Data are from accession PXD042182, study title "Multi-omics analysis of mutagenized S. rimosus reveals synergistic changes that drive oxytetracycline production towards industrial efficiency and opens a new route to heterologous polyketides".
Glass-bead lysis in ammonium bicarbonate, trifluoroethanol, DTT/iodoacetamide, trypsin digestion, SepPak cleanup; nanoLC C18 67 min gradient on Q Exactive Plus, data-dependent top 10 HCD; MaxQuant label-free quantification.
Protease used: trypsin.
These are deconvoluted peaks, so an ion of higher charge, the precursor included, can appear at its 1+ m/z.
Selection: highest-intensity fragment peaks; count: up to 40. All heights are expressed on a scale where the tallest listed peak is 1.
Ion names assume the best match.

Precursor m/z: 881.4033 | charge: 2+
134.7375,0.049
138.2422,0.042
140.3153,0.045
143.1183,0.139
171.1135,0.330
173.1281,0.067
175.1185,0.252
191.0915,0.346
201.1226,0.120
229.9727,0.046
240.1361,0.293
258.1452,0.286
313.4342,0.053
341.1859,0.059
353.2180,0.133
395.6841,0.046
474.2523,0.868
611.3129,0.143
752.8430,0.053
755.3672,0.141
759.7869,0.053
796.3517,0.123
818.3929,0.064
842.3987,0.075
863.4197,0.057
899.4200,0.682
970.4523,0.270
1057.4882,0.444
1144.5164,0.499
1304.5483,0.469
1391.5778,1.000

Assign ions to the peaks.
175.1185 [y1], 474.2523 [y4], 611.3129 [y5], 755.3672 [y7], 842.3987 [y8], 899.4200 [y9], 970.4523 [y10], 1057.4882 [y11], 1144.5164 [y12], 1304.5483 [y13], 1391.5778 [y14], 752.8430 [y15^2+], 796.3517 [y16^2+], 171.1135 [b2], 258.1452 [b3], 240.1361 [b3-18], 353.2180 [b4-18], 143.1183 [a2], 173.1281 [internal SL-28], 201.1226 [internal SL]

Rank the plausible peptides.
  AVSLSC(cam)SSAGSGSHPMAR - 0.99

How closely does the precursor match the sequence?
From the calculated m/z, 881.4040, an error of -0.8 ppm follows.

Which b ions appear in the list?
b2 and b3.

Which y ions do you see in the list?
y1, y4, y5, y7, y8, y9, y10, y11, y12, y13, y14, y15 and y16.

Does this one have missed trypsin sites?
It has none.